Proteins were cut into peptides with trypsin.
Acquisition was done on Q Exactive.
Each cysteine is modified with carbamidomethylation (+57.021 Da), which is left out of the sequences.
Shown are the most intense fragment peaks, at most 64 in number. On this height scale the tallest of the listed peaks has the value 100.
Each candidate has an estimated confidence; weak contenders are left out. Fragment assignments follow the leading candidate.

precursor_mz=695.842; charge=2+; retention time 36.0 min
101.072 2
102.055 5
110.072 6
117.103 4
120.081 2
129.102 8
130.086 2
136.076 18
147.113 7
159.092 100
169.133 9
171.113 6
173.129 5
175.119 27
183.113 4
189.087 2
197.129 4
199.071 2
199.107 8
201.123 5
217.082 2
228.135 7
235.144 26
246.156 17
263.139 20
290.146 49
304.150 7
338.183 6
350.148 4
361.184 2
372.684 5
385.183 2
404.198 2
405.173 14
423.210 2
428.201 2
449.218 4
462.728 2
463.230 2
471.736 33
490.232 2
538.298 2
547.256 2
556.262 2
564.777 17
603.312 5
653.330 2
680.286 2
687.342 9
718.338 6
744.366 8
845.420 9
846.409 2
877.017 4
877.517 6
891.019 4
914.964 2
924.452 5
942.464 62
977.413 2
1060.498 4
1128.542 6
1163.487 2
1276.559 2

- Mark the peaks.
  136.076 imm Y, 159.092 imm W, 171.113 internal-PT-CO, 175.119 y1, 199.107 internal-PT, 235.144 a2, 263.139 b2, 290.146 y2, 350.148 internal-YW, 372.684 y7++, 405.173 y3, 423.210 y8++, 449.218 b3, 462.728 y9-H2O++, 463.230 y9-H2O++ isotope, 471.736 y9++, 538.298 internal-PTGPGK, 556.262 y10-NH3++, 564.777 y10++, 687.342 y6, 744.366 y7, 924.452 y9-H2O, 942.464 y9, 1128.542 y10

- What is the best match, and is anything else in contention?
  VYWPTGPGKN[Deamidated]DR 0.99

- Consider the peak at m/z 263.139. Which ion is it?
  Ion: b2. m/z: 263.139. Corresponds to the first 2 residues (VY), charge 1+.

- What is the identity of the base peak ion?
  m/z 159.092 represents imm W, namely the immonium ion of tryptophan.